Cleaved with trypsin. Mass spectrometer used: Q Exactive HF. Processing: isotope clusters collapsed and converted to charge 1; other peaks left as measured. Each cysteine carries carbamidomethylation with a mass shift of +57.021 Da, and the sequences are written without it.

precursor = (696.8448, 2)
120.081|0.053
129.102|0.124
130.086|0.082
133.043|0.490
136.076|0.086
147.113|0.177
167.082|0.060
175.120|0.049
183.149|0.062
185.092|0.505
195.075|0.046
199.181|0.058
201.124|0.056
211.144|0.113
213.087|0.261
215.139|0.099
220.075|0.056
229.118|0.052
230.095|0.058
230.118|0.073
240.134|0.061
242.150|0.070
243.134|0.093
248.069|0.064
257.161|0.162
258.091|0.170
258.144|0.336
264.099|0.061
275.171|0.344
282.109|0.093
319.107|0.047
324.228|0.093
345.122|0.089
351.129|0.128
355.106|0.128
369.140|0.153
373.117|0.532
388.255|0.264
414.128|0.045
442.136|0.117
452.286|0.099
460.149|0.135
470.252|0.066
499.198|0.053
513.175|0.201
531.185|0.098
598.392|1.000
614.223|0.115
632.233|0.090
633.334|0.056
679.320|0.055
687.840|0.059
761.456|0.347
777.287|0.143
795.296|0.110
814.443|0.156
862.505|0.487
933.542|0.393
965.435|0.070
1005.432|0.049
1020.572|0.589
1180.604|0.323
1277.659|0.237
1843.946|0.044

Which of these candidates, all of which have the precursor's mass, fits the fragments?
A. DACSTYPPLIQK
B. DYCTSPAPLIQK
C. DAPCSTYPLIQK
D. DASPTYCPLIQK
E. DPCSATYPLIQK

E
Count the b and y ions that match: 7 for A, 7 for B, 11 for C, 7 for D and 17 for E.

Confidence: secure, 99%
Peak labels: y_1-H2O 129.102, y_1-NH3 130.086, Imm-C(cam) 133.043, Imm-Y 136.076, y_1 147.113, internal PL-CO 183.149, a_2 185.092, b_2-H2O 195.075, internal PL 211.144, b_2 213.087, internal CS-CO 220.075, internal PC-CO 230.095, internal IQ 242.150, internal CS 248.069, y_2-H2O 257.161, internal PC 258.091, y_2-NH3 258.144, y_2 275.171, internal CSA 319.107, internal PLI 324.228, a_3 345.122, b_3-H2O 355.106, b_3 373.117, y_3 388.255, b_4-H2O 442.136, internal PLIQ 452.286, b_4 460.149, b_5-H2O 513.175, b_5 531.185, y_5 598.392, b_6-H2O 614.223, b_6 632.233, precursor-H2O++ 687.840, y_6 761.456, b_7-H2O 777.287, b_7 795.296, y_7 862.505, y_8 933.542, b_9 1005.432, y_9 1020.572, y_10 1180.604, y_11 1277.659